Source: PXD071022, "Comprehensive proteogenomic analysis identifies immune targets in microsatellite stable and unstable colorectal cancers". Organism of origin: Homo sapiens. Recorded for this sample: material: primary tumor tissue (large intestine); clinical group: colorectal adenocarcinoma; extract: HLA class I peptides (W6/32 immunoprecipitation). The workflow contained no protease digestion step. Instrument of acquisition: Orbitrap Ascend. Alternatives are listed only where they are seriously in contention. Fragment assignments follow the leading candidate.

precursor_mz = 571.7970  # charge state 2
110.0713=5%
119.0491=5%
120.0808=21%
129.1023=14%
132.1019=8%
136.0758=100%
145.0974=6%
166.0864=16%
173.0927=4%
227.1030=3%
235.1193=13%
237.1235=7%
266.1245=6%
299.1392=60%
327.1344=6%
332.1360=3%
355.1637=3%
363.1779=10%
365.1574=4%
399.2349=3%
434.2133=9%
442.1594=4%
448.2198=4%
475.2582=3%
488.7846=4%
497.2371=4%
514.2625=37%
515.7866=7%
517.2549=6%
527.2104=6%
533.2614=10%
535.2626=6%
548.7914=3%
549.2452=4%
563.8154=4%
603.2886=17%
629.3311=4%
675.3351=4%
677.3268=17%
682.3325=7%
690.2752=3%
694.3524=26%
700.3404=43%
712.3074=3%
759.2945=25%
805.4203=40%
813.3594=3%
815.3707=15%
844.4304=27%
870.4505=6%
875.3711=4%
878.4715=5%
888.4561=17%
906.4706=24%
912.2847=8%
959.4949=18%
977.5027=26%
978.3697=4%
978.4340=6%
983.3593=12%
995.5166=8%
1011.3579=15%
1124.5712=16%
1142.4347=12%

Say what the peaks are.
Y immonium at 136.08 | b6 at 805.42 | b4 at 514.26 | b8 at 977.50 | b7 at 906.47 | F immonium at 120.08 | b8-H2O at 959.49 | b5 at 677.33 | b7-H2O at 888.46 | y1 at 166.09 | y2 at 237.12 | int. TA-CO at 145.10 | a7 at 878.47 | int. TA at 173.09 | b4-NH3 at 497.24 | y5 at 629.33 | b3 at 399.23

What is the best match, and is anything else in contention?
REIDYKTAF
Match confidence: 99%
Alternative assignments: none
Looks chimeric with: YYDPHQATF [z=2] - b2 at 327.13 | b3 at 442.16 | y5 at 603.29 | y6 at 700.34 | y7 at 815.37 | b7 at 875.37 | y8 at 978.43